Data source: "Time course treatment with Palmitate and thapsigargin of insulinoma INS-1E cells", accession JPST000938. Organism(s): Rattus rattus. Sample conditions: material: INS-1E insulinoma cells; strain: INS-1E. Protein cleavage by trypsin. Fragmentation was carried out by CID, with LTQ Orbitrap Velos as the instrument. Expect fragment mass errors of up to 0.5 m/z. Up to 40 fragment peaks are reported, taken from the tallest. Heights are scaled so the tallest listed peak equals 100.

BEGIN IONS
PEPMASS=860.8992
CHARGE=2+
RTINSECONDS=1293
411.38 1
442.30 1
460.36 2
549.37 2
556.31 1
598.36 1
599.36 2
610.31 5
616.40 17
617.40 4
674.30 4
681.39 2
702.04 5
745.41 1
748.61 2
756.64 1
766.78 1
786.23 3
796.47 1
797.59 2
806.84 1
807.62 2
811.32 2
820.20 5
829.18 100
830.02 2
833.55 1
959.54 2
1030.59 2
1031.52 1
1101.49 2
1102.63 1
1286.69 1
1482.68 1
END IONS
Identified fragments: 460.36 y3; 616.40 y5; 617.40 y5 M+1; 674.30 b6; 702.04 y14²⁺
Sequence: [Acetyl]-M[Oxidation]EVGQAASGTDGVRER 90%
Chemical formula: C67H113N23O28S
Error: -0.4 ppm
Intensity explained: 18%
Bond coverage: 4 of 15
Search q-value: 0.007
Protein match: Sarcoplasmic/endoplasmic reticulum calcium ATPase regulator ARLN (Arln, Q498U0)